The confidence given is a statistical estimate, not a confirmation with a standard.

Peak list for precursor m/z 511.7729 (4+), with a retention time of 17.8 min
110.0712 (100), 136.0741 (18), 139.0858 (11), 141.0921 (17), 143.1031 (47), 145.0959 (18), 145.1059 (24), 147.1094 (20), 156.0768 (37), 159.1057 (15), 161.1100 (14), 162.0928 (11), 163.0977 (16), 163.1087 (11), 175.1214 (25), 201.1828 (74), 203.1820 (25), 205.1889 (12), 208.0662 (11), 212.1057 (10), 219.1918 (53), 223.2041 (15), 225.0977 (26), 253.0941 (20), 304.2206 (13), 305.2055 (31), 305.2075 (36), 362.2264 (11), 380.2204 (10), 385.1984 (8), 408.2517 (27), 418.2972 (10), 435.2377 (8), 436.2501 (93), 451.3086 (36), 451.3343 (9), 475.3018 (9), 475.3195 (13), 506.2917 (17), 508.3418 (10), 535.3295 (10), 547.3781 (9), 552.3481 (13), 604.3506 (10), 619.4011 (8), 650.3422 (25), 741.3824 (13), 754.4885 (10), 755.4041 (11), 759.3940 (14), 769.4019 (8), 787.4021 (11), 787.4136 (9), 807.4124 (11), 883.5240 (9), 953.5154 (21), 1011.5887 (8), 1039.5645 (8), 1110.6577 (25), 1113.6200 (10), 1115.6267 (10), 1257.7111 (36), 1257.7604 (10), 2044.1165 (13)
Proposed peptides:
1. (itraq8)-MVNHFVEEFK(itraq8)R: 0.95
PTMs: an iTRAQ 8-plex tag on the N-terminus and an iTRAQ 8-plex tag on K10
Calculated mass: 2043.1185 Da
Error: -27.4 ppm
Matched intensity: 25%
Bond coverage: 5 of 10
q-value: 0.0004
Stretches of unproven order: N3-E7, F9-K10
Peak assignments:
110.07	immonium H
175.12	y1
385.20	b4-17^2
408.25	a1
436.25	b1
535.33	b2
754.49	y3
755.40	y9^2
769.40	b4-17
883.52	y4
2044.12	precursor

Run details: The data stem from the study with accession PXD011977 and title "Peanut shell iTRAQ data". The material is from Arachis hypogaea. Sample details: run type: fraction series; material: shell; extract: high-pH reversed-phase peptide fraction; itraq channels: mixed treatment conditions. Proteolysis: trypsin. MS instrument: TripleTOF 5600.